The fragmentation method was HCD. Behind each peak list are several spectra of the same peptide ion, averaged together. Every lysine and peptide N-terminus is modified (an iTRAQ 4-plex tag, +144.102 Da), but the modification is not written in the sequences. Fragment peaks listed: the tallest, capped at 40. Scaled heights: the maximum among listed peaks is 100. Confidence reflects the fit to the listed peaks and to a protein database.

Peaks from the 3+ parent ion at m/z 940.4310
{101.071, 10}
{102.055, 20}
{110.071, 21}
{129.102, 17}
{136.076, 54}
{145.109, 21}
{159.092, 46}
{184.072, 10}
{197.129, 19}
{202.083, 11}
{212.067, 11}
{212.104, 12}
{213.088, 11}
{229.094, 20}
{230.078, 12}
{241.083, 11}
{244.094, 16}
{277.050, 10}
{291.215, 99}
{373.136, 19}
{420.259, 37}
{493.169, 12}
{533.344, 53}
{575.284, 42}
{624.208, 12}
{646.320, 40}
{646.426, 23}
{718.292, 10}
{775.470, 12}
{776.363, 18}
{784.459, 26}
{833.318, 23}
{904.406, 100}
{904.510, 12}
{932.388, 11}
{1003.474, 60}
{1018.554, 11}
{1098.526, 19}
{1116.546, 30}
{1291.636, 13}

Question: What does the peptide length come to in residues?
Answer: Number of residues: 22.

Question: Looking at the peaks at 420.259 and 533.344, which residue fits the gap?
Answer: The two peaks differ by 113.085; this matches leucine or isoleucine (L/I), residue mass 113.084.

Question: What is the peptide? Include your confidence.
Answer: EVSDAEEVLGQEGS[+79.9663]M[+15.9949]NEEILEK (confidence 0.99)

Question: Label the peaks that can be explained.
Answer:
291.215  y1+
420.259  y2+
533.344  y3+
646.426  y4+
775.470  y5+
904.510  y6+
1018.554  y7+
575.284  b4+
646.320  b5+
904.406  b7+
1003.474  b8+
1116.546  b9+
1291.636  y10-H3PO4+
244.094  internal NE
373.136  internal NEE
101.071  Imm-Q
102.055  Imm-E
145.109  cleaved tag

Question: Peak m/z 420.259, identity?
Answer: The signal at m/z 420.259 corresponds to y2+, namely the last 2 residues (EK), charge 1+.

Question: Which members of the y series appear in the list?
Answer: y1, y2, y3, y4, y5, y6 and y7.

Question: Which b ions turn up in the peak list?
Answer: b4, b5, b7, b8 and b9.